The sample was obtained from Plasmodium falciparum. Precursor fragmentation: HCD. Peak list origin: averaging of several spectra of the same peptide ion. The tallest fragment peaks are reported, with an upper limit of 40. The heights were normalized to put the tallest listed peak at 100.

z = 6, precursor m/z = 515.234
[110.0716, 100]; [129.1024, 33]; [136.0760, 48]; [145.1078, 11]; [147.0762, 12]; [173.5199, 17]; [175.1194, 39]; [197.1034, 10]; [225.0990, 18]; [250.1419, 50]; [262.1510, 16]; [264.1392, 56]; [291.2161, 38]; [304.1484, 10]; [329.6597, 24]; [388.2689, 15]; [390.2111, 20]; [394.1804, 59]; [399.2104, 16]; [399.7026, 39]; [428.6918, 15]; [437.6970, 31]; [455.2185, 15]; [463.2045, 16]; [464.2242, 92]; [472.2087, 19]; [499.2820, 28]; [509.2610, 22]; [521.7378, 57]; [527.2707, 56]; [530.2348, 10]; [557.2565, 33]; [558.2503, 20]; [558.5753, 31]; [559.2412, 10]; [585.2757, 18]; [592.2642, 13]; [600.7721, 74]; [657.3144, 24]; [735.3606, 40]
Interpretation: [iTRAQ4plex]-GTSHM[Oxidation]DSSSNQTSHGVISADEGRGEHSR
Chance of being right: 0.90
Could also be: none
Formula: C117[13C]3H192N43[15N]O50S; Cleavages seen: 13 of 27; Stretches of unproven order: G1-S3, M5-H14, G15-V16, G22-R23, G24-E25
Fragment annotation: immonium H 110.07, whole tag 145.11, y1 175.12, internal SH-CO 197.10, internal SH 225.10, y2 262.15, b4 2+ 264.14, b3 390.21, y3 399.21, y7 2+ 399.70, y8-H2O 2+ 455.22, y8 2+ 464.22, a4 499.28, b4-H2O 509.26, y9 2+ 521.74, b4 527.27, y10 2+ 557.26, y5 585.28, y11-NH3 2+ 592.26, y11 2+ 600.77, y12 2+ 657.31, y14 2+ 735.36